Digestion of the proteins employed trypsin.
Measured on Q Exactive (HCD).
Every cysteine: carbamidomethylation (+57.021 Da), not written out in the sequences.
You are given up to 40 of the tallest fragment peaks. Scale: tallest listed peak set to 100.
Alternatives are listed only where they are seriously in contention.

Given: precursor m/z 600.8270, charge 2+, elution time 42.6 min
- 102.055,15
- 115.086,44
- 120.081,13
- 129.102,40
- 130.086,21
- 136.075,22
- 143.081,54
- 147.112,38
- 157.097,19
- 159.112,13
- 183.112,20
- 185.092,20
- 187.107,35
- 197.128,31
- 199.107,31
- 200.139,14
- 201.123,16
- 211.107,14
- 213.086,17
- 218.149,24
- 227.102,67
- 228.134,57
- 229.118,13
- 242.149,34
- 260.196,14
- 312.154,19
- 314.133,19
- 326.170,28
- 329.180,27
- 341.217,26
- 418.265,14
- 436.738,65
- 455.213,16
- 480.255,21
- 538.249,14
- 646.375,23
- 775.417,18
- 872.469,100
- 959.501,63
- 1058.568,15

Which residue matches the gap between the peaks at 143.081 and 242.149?
The spacing of 99.068 matches valine (V), whose residue mass is 99.068.

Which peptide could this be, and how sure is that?
AAVSPEVETVAK
Match probability: 99%
Alternative assignments: n/a

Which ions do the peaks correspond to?
ion	m/z
imm(E)	102.06
a2	115.09
y1-H2O	129.10
y1-NH3	130.09
b2	143.08
y1	147.11
internal SP-CO	157.10
internal VS-CO	159.11
internal SP	185.09
internal VS	187.11
internal PE-CO	199.11
y2-H2O	200.14
y2-NH3	201.12
internal EV-H2O	211.11
y2	218.15
internal PE	227.10
internal EV	229.12
b3	242.15
internal SPE	314.13
internal PEV	326.17
b4	329.18
y4	418.27
y8++	436.74
internal PEVE	455.21
y9++	480.26
y6	646.38
y7	775.42
y8	872.47
y9	959.50
y10	1058.57

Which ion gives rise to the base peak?
The ion observed at m/z 872.469 is y8. It represents the last 8 residues (PEVETVAK), charge 1+.

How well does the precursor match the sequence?
That is an error of -0.3 ppm, since the calculated m/z is 600.8272.

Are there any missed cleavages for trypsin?
Count: 0.

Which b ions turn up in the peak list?
b2, b3 and b4.